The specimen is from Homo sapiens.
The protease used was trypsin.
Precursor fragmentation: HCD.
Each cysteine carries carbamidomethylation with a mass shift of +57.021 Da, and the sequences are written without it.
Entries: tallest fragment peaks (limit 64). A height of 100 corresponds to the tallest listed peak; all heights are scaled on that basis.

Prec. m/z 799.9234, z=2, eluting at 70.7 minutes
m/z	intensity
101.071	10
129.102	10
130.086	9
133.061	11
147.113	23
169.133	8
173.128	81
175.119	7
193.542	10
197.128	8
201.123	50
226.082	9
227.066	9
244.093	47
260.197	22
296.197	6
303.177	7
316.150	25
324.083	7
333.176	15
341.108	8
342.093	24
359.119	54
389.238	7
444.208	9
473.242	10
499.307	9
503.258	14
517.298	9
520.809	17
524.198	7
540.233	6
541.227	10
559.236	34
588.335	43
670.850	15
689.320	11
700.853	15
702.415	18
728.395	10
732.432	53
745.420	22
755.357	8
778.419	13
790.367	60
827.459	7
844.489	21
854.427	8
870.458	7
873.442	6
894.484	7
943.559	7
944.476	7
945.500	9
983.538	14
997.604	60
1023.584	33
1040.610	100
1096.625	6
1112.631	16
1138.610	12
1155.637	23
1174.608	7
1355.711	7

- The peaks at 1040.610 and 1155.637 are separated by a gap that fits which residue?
  For a gap of 115.027, the match is aspartate (D), with residue mass 115.027.

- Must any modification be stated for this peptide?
  Yes. Mods: citrullination on R9.

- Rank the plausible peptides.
  SLDQDPVVR(cit)AQEIK
Assignment confidence: high

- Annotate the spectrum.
  147.11 (y1) | 260.20 (y2) | 389.24 (y3) | 517.30 (y4) | 588.34 (y5) | 745.42 (y6) | 844.49 (y7) | 943.56 (y8) | 1040.61 (y9) | 520.81 (y9²⁺) | 1155.64 (y10) | 201.12 (b2) | 316.15 (b3) | 444.21 (b4) | 559.24 (b5) | 755.36 (b7) | 854.43 (b8) | 129.10 (y1-H2O) | 130.09 (y1-NH3) | 728.40 (y6-NH3) | 827.46 (y7-NH3) | 1023.58 (y9-NH3) | 1138.61 (y10-NH3) | 541.23 (b5-H2O) | 173.13 (a2) | 169.13 (int PV-CO) | 197.13 (int PV) | 244.09 (int DQ) | 296.20 (int PVV) | 359.12 (int DQD) | 101.07 (immonium Q)

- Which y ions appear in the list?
  y1, y2, y3, y4, y5, y6, y7, y8, y9 and y10.